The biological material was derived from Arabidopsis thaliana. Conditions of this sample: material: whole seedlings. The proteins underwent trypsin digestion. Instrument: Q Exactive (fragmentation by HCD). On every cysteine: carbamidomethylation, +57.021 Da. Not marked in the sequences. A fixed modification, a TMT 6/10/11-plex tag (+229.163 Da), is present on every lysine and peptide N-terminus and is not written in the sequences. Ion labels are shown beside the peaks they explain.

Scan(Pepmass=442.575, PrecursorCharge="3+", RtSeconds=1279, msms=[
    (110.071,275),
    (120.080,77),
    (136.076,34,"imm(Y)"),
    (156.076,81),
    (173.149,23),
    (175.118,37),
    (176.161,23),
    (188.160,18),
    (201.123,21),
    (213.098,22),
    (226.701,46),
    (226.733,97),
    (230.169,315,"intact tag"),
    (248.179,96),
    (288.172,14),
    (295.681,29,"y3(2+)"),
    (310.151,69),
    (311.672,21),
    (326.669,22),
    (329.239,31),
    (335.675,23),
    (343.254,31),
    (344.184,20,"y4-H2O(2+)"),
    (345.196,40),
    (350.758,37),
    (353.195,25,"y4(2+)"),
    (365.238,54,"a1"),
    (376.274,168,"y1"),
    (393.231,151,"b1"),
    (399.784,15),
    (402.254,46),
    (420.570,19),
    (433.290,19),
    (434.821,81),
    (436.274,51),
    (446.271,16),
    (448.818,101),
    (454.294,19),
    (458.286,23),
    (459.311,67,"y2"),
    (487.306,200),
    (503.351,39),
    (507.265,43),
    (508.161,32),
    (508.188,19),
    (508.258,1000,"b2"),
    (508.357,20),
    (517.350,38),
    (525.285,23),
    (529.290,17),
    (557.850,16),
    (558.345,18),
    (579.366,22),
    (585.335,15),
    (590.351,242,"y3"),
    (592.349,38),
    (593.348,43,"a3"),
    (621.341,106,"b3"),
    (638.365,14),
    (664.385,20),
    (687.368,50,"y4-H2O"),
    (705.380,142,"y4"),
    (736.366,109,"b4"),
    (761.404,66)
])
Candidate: YDIDMT[Dehydrated]K
Assignment confidence: 0.90
Mods: dehydration on T6 | Formula: C54[13C]8H98N10[15N]2O17S | Calculated monoisotopic mass: 1324.7103 Da | Share of listed intensity explained: 54% | Backbone bonds with an ion: 6 of 6 | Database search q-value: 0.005 | Neutral mass: 1324.703 Da